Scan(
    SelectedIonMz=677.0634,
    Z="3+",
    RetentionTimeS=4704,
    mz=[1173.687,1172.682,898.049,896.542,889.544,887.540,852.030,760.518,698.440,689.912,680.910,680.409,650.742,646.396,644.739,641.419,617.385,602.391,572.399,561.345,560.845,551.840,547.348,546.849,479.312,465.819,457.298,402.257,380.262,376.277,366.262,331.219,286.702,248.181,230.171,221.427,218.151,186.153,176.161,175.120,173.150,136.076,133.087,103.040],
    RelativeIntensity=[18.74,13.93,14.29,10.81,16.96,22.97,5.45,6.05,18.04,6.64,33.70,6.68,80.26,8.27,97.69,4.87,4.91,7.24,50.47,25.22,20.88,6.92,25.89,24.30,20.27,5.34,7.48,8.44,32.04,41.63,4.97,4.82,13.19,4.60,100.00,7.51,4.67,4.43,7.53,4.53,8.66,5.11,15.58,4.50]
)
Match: [TMT6plex]-TAK[TMT6plex]PTYLGS[Phospho]PVK[TMT6plex], high
Chemical formula: C82[13C]12H157N17[15N]3O26P
Monoisotopic mass: 2028.1629 Da
Intensity explained: 47%
Source protein: MAP7 domain-containing protein 2 (Map7d2, A2AG50)
Protein's organism: Mus musculus
Observed mass: 2028.168 Da
Order not shown by the fragments: P4-T5, G8-S9, P10-V11
Assignments: 136.076: imm. Y, 230.171: whole tag, 286.702: y3++, 331.219: b1, 376.277: y1, 380.262: b3++, 402.257: b2, 479.312: b5++, 551.840: b6-H2O++, 560.845: b6++, 561.345: b6++ 13C, 572.399: y3, 617.385: b7++, 641.419: y4-H3PO4, 680.409: b9-H3PO4++, 698.440: y5-H3PO4, 1172.682: y9-H3PO4, 1173.687: y9-H3PO4 13C

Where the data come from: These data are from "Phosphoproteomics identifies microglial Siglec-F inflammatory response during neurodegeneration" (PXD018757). Biological source: Mus musculus. Conditions of this sample: method: TMT labelled, phosphopeptide enrichment, LC-MS/MS. Digestion protease: trypsin. Tandem mass spectra were obtained by HCD.